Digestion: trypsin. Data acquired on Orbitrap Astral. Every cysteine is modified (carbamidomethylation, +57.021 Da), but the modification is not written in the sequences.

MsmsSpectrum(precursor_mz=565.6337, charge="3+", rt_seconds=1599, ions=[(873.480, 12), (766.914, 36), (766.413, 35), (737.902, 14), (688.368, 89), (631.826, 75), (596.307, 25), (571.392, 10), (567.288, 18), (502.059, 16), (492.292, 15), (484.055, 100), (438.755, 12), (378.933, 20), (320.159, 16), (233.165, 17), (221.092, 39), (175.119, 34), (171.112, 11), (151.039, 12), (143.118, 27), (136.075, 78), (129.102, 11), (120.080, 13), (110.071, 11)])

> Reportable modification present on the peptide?
The answer is no.

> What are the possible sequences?
YGVIAGEEIRDGIFR [0.99]

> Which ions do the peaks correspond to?
688.37 -> y12 2+, 136.08 -> Imm-Y, 631.83 -> y11 2+, 221.09 -> b2, 766.91 -> y14 2+ isotope, 766.41 -> y14 2+, 175.12 -> y1, 143.12 -> int GI-CO, 596.31 -> y10 2+, 320.16 -> b3, 492.29 -> y4, 737.90 -> y13 2+, 120.08 -> Imm-F, 438.76 -> y7 2+, 171.11 -> int GI

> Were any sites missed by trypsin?
The peptide has 1, after R10.